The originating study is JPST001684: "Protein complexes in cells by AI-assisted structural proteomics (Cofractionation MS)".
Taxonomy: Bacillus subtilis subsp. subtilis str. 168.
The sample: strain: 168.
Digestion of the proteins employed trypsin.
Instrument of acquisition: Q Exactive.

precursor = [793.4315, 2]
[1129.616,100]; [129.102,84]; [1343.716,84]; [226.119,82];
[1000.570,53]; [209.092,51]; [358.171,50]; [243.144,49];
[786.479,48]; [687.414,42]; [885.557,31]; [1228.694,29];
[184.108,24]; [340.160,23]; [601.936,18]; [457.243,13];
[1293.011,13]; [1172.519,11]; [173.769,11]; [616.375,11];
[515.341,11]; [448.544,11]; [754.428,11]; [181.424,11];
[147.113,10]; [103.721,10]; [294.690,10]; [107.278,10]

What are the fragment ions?
616.38 y5
687.41 y6
786.48 y7
885.56 y8
1000.57 y9
1129.62 y10
1228.69 y11
1343.72 y12
243.14 b2
358.17 b3
457.24 b4
226.12 b2-NH3
340.16 b3-H2O

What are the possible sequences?
NKDVEDVVATILNR
Estimated confidence: high